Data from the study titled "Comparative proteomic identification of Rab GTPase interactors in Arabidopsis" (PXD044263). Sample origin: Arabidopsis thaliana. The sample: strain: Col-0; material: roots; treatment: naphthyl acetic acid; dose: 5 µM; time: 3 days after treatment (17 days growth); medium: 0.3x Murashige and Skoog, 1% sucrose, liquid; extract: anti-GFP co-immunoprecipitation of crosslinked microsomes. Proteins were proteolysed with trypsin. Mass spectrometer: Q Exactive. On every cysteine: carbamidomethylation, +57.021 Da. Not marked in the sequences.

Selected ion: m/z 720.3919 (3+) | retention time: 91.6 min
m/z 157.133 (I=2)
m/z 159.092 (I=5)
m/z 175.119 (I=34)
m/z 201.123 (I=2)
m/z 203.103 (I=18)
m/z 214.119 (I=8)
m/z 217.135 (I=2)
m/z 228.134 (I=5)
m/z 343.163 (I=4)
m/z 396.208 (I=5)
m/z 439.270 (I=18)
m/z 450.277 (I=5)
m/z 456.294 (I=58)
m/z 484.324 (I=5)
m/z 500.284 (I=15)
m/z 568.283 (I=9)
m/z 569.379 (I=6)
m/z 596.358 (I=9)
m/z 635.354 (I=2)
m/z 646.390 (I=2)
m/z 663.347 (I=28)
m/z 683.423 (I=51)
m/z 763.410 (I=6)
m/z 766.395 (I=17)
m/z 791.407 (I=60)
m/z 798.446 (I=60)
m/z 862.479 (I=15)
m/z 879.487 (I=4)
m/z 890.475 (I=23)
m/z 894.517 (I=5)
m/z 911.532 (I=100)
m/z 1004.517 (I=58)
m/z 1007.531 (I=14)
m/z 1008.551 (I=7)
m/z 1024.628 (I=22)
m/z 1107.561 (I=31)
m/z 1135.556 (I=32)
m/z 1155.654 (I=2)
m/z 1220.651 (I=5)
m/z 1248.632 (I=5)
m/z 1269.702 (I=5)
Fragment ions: {"y(1)+": 175.119, "y(4)+": 456.294, "y(5)+": 569.379, "y(6)+": 683.423, "y(7)+": 798.446, "y(8)+": 911.532, "y(10)+": 1155.654, "y(11)+": 1269.702, "y(11)++": 635.354, "b(4)+": 500.284, "b(5)+": 663.347, "b(6)+": 791.407, "b(6)++": 396.208, "b(7)+": 890.475, "b(8)+": 1004.517, "b(9)+": 1135.556, "b(9)++": 568.283, "b(10)+": 1248.632, "y(4)-NH3+": 439.270, "a(6)+": 763.410, "a(7)+": 862.479, "a(9)+": 1107.561, "a(10)+": 1220.651, "internal VN": 214.119, "internal QV": 228.134, "internal LDN": 343.163}
Call: TRELYQVNMILDNLPALR 99%
Mods: none
Precursor mass error: -1.4 ppm
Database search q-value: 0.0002
Measured neutral mass: 2158.154 Da